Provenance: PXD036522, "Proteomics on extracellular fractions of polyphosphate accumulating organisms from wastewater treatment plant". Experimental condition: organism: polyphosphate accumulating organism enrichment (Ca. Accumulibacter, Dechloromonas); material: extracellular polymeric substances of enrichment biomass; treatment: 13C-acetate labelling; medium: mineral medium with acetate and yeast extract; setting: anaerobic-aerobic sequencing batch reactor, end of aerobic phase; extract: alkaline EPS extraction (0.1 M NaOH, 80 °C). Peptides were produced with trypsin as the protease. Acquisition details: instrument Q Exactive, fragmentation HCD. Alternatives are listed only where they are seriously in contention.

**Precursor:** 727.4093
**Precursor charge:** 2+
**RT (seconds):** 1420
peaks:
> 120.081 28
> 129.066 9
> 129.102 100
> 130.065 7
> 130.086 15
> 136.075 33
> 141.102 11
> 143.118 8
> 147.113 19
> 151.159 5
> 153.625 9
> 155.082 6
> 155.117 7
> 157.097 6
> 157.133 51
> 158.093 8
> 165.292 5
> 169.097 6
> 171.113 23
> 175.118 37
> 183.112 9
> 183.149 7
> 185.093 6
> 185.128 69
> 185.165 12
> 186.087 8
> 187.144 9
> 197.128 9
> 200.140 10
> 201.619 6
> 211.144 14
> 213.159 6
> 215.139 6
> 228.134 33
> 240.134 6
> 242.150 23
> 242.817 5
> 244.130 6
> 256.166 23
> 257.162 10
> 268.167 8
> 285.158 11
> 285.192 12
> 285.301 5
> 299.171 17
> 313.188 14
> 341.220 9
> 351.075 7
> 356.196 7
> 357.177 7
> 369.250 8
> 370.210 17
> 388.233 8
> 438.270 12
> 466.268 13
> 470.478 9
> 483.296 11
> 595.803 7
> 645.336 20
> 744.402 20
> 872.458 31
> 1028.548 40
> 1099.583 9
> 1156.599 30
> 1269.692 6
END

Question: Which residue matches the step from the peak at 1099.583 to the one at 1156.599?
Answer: The gap equals 57.016 and corresponds to glycine (G), which has a residue mass of 57.021.

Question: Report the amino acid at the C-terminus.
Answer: Residue: arginine (R).

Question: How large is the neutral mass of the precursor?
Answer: Take the m/z, subtract 1.00728, multiply what remains by 2, and you get 1452.804 Da.

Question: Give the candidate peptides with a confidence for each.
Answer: IALGAGVQVQEVNR, 99%

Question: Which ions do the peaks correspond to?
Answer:
157.133	a2
158.093	y1-NH3
175.118	y1
185.128	b2
186.087	internal GAG
228.134	internal AGV
242.150	internal ALG
285.158	internal GVQ
299.171	internal LGAG
313.188	internal ALGA
357.177	internal VQE
388.233	y3
483.296	b6
645.336	y5
744.402	y6
872.458	y7
1028.548	y9
1099.583	y10
1156.599	y11
1269.692	y12

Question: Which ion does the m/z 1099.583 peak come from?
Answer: The signal at m/z 1099.583 corresponds to y10, namely the last 10 residues (AGVQVQEVNR), charge 1+.

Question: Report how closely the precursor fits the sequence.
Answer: Taking 727.4097 as the calculated m/z, the error equals -0.6 ppm.

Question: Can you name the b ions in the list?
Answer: b2 and b6.